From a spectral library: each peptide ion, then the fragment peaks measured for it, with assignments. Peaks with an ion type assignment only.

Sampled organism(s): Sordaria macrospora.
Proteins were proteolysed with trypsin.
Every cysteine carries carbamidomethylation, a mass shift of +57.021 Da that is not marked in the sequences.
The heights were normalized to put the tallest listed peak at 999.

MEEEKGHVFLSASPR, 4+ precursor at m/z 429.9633
136.589 48 y2^2+
159.076 111 SA internal
175.119 442 y1
180.104 48 y3^2+
233.095 389 a2
233.164 79 FL-28 internal
241.081 46 EE-18 internal
255.145 328 y2-17
259.092 38 EE internal
261.091 374 b2
261.158 137 FL internal
272.171 777 y2
294.154 55 GHV internal
341.191 43 y3-18
359.203 770 y3
390.130 53 b3
412.226 151 y4-18
499.260 250 y5-18
517.273 999 y5
612.343 87 y6-18
630.357 288 y6
759.406 70 y7-18
777.414 68 y7
813.352 64 a7
841.350 563 b7
912.425 437 a8
940.423 475 b8
1269.599 77 b11-18
Confidence: 99%

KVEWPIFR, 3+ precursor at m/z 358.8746
84.081 488 immonium K-17
86.097 249 immonium L/I
101.108 32 a1
112.087 19 immonium R-17
120.081 89 immonium F
158.092 60 y1-17
175.119 338 y1
200.175 23 a2
210.159 31 b2-18
211.143 66 b2-17
228.170 38 b2
229.118 30 VE internal
233.164 39 IF-28 internal
258.153 79 y4-17^2+
261.159 18 IF internal
263.141 30 b4-18^2+
266.666 131 y4^2+
272.150 22 b4^2+
288.133 28 EW-28 internal
298.117 33 EW-18 internal
305.160 176 y2-17
316.128 108 EW internal
322.187 999 y2
339.202 64 b3-18
340.184 35 b3-17
357.212 110 b3
415.196 35 VEW internal
418.243 23 y3-17
435.271 618 y3
515.297 116 y4-17
525.279 43 b4-18
526.266 55 b4-17
532.324 535 y4
543.292 436 b4
612.347 146 a5
640.342 55 b5
Confidence: 99%

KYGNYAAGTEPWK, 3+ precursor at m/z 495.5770
129.102 159 y1-18
130.086 53 y1-17
136.076 744 immonium Y
147.112 101 y1
159.091 100 immonium W
284.139 330 PW internal
333.191 145 y2
335.133 131 YGN internal
350.175 71 y6-18^2+
385.693 47 y7-18^2+
412.233 65 y3-18
430.245 999 y3
446.203 374 b4-17
463.231 295 b4
498.197 56 YGNY internal
541.276 149 y4-18
559.286 80 y4
598.299 150 a5
608.281 96 b5-18
609.269 413 b5-17
626.293 885 b5
660.333 104 y5
669.335 41 a6
697.328 259 b6
699.340 123 y6-18
717.356 628 y6
770.384 204 y7-18
788.393 981 y7
859.426 54 y8
Confidence: 99%

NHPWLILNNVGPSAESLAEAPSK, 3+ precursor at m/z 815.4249
185.092 37 PS internal
227.176 27 LI internal
228.134 68 LN internal
229.093 89 NN internal
234.144 43 y2
235.082 84 b2-17
242.113 33 GPS internal
252.109 234 b2
313.186 26 y3-18
331.197 379 y3
342.179 60 LNN internal
385.170 77 PSAE internal
397.223 85 PWL internal
402.235 232 y4
510.309 81 PWLI internal
531.274 95 y5
535.245 40 b4
602.313 236 y6
631.299 30 b5-17
648.325 312 b5
715.397 97 y7
737.436 34 PWLILN internal
744.381 47 b6-17
761.408 609 b6
802.428 303 y8
874.494 298 b7
931.473 264 y9
988.535 274 b8
1002.512 99 y10
1074.578 26 a9
1085.553 153 b9-17
1089.545 213 y11
1102.582 644 b9
1173.656 32 a10
1184.608 71 b10-17
1186.595 636 y12
1201.650 122 b10
1202.642 149 b10 iso1
1225.604 50 y13-18
1241.642 77 b11-17
1243.614 999 y13
1258.660 105 b11
1342.671 28 y14
1343.674 29 y14 iso1
Confidence: 99%